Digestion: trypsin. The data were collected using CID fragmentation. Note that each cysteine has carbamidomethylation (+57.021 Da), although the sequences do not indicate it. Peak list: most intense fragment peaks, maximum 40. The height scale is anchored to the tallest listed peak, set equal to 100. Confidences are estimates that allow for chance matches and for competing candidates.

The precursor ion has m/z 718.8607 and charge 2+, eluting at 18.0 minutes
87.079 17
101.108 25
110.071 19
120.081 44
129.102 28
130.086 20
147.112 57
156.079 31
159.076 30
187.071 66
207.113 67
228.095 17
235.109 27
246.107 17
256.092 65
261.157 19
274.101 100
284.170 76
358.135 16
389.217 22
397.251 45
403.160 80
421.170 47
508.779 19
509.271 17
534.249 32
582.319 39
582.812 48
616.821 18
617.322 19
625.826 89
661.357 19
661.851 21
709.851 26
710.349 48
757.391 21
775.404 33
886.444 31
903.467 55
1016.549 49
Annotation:
y1+ +K: 147.112
y2+ +H: 284.170
y3+ +L: 397.251
y5+ +TY: 661.357
y6+ +N: 775.404
y7+ +Q: 903.467
y8+ +I: 1016.549
y8++: 508.779
y9++ +F: 582.319
y10++ +S: 625.826
b2+ +DA: 187.071
b3+ +S: 274.101
b4+ +F: 421.170
b5+ +I: 534.249
y1-H2O+: 129.102
y1-NH3+: 130.086
y6-H2O+: 757.391
y7-NH3+: 886.444
y10-H2O++: 616.821
y10-NH3++: 617.322
b3-H2O+: 256.092
b4-H2O+: 403.160
a2+: 159.076
a3+: 246.107
parent-H2O++: 709.851
parent-NH3++: 710.349
FI internal: 261.157
FIQ internal: 389.217
imm(K): 101.108
imm(H): 110.071
imm(F): 120.081
Interpretation: DASFIQNTYLHK (almost certain, 99%)
PTMs: none
Molecular formula: C65H97N17O20
Calculated mass: 1435.7096 Da
Matched intensity: 83%
Cleavages seen: 9 of 11
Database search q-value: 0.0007
Measured neutral mass: 1435.707 Da